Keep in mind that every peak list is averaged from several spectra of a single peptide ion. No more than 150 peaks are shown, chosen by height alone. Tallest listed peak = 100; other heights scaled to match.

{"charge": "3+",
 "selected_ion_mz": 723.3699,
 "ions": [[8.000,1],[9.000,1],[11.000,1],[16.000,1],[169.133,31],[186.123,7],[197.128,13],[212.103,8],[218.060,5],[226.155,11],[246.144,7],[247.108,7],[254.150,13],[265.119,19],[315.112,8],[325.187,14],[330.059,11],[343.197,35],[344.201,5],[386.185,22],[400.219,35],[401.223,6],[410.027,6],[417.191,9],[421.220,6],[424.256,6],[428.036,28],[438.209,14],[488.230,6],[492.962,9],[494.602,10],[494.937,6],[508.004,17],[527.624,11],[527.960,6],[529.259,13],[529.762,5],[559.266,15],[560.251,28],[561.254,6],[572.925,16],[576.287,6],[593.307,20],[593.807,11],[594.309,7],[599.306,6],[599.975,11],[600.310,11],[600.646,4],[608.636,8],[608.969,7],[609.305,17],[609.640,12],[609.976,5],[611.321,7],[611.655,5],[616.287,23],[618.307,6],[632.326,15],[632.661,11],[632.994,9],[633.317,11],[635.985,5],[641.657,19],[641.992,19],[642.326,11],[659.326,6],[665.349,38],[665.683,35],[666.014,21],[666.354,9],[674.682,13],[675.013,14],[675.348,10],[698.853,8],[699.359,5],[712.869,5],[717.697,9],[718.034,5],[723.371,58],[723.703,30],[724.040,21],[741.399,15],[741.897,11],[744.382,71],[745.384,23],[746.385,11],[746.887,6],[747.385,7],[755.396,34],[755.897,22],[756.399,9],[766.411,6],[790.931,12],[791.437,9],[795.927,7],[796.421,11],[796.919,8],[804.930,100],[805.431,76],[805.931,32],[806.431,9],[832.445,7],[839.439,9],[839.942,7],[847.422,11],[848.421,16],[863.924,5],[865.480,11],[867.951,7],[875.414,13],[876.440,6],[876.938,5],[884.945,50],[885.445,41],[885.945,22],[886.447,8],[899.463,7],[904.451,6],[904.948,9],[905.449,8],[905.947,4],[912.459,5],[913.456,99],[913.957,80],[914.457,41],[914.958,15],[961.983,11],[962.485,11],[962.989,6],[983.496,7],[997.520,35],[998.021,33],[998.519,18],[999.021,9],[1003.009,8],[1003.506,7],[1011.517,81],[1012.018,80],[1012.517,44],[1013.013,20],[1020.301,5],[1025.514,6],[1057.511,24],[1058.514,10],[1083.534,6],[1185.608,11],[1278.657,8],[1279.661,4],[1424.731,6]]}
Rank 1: RMEAAGKPTDKPNLVC[Carbamidomethyl]GPVQ [99%]
Monoisotopic mass: 2167.0878 Da; Explained intensity: 67%; Bond coverage: 15 of 19; Residues whose order the peaks leave open: R1-E3, T9-D10, P12-N13
Identified fragments:
169.133	PV-CO internal
186.123	GK internal
197.128	PV internal
212.103	PN internal
218.060	C[Carbamidomethyl]G internal
226.155	KP internal
246.144	y2
254.150	GPV internal
315.112	C[Carbamidomethyl]GP internal
325.187	y3-H2O
343.197	y3
344.201	y3+i
400.219	y4
401.223	y4+i
417.191	b3
421.220	b8(2+)
424.256	PNLV internal
488.230	b4
529.259	b10(2+)
529.762	b10(2+)+i
559.266	b5
560.251	y5
561.254	y5+i
593.307	b11(2+)
593.807	b11(2+)+i
594.309	b11(2+)+2i
616.287	b6
633.317	b12-NH3(2+)
698.853	b13(2+)
699.359	b13(2+)+i
712.869	y13(2+)
717.697	precursor-NH3(3+)
718.034	precursor-NH3(3+)+i
723.371	precursor(3+)
723.703	precursor(3+)+i
724.040	precursor(3+)+2i
744.382	b7
745.384	b7+i
746.385	b7+2i
747.385	b7+3i
755.396	b14(2+)
755.897	b14(2+)+i
756.399	b14(2+)+2i
795.927	b15-H2O(2+)
796.421	b15-NH3(2+)
796.919	b15-NH3(2+)+i
804.930	b15(2+)
805.431	b15(2+)+i
805.931	b15(2+)+2i
806.431	b15(2+)+3i
867.951	y17-NH3(2+)
884.945	b16(2+)
885.445	b16(2+)+i
885.945	b16(2+)+2i
886.447	b16(2+)+3i
904.451	b17-H2O(2+)
904.948	b17-NH3(2+)
905.449	b17-NH3(2+)+i
905.947	b17-NH3(2+)+2i
913.456	b17(2+)
913.957	b17(2+)+i
914.457	b17(2+)+2i
914.958	b17(2+)+3i
961.983	b18(2+)
962.485	b18(2+)+i
962.989	b18(2+)+2i
983.496	y9
1003.009	b19-NH3(2+)
1003.506	b19-NH3(2+)+i
1011.517	b19(2+)
1012.018	b19(2+)+i
1012.517	b19(2+)+2i
1013.013	b19(2+)+3i
1057.511	b10
1058.514	b10+i
1185.608	b11
1424.731	y13

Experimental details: Organism of origin: Escherichia coli. Fragmentation was done with HCD.